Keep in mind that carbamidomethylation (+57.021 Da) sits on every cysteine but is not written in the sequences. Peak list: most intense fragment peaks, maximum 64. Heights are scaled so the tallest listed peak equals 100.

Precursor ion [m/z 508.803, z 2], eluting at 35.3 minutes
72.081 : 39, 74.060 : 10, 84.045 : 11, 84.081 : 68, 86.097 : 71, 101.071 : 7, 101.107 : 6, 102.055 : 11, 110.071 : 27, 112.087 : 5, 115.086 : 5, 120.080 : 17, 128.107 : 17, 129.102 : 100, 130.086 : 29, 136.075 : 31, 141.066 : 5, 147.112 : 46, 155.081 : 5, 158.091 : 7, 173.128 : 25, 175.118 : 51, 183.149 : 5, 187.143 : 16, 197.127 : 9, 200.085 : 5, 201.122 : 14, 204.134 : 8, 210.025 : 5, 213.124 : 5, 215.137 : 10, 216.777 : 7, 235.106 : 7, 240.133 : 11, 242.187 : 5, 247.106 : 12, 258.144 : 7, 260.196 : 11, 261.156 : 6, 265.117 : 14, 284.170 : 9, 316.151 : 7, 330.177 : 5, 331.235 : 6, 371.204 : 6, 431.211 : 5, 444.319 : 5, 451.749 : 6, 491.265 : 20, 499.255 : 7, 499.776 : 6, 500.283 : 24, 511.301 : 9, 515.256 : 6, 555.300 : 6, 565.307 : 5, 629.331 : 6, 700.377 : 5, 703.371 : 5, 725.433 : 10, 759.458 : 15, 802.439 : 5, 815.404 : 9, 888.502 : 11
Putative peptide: KESVELALK (confidence 99%)
Modifications: none
Formula: C45H81N11O15
Share of listed intensity explained: 51%
Order not shown by the fragments: S3-E5
Fragment ions:
147.112,y1 +K
260.196,y2 +L
331.235,y3 +A
444.319,y4 +L
759.458,y7 +SVE
888.502,y8 +E
258.144,b2 +KE
129.102,y1-H2O
130.086,y1-NH3
242.187,y2-H2O
240.133,b2-H2O
101.107,a1
500.283,p-NH3++
316.151,internal-ESV
72.081,V immonium
84.045,E-H2O immonium
84.081,K-NH3 immonium
86.097,L/I immonium
102.055,E immonium

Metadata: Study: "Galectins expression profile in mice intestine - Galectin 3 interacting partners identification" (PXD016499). The sample derives from Mus musculus. The sample: strain: C57BL/6; material: jejunum enterocytes. The proteins had been digested by trypsin. MS/MS fragmentation: HCD.